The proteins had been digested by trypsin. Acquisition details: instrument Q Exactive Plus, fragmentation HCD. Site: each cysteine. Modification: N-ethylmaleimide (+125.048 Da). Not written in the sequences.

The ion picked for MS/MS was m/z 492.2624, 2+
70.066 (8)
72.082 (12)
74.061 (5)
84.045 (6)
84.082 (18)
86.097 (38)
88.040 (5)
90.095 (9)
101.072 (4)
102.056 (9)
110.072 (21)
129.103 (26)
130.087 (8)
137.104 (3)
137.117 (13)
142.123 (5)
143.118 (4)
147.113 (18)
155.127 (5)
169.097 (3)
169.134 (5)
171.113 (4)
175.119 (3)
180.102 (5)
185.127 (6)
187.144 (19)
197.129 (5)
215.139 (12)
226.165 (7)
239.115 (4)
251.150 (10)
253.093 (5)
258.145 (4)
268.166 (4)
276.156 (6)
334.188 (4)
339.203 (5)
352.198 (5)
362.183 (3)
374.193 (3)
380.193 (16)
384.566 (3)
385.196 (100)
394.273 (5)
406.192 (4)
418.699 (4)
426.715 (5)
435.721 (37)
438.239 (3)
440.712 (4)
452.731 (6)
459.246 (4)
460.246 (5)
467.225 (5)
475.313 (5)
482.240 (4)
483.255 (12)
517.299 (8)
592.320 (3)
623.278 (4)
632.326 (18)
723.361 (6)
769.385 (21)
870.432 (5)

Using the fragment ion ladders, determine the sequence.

The precursor appears at m/z 492.2624 with charge 2+; its neutral mass is 982.510 Da.

y fragments, read from the C-terminus, starting with one water and one proton (19.018):
y1 147.113: +128.095 = K
y2 276.156: +129.043 = E
y4 517.299: +241.143 = a gap, perhaps L/I + Q
y5 632.326: +115.027 = D
y6 769.385: +137.059 = H
y7 870.432: +101.047 = T
Remainder from the last y ion to MH+: 113.09 = L/I

Starting from a proton (1.007), the b series reads from the N-terminus:
b2 215.139: +214.132 = a gap, perhaps L/I + T
b3 352.198: +137.059 = H
b4 467.225: +115.027 = D

Putting the steps together: LTHD{241.143}EK. This is not a full sequence. Any L could be I.

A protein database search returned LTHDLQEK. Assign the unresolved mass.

241.143 = LQ (calculated 241.143)
Total: 982.508 Da calculated, 982.510 Da from the precursor.

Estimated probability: 99%
Explained peaks:
147.113 y1
276.156 y2
517.299 y4
632.326 y5
769.385 y6
385.196 y6^2+
870.432 y7
435.721 y7^2+
215.139 b2
352.198 b3
467.225 b4
129.103 y1-H2O
130.087 y1-NH3
258.145 y2-H2O
426.715 y7-H2O^2+
197.129 b2-H2O
334.188 b3-H2O
187.144 a2
483.255 prec-H2O^2+
239.115 int(TH)
253.093 int(HD)
74.061 immonium T
84.045 immonium E-H2O
84.082 immonium K-NH3
86.097 immonium L/I
88.040 immonium D
101.072 immonium Q
102.056 immonium E
110.072 immonium H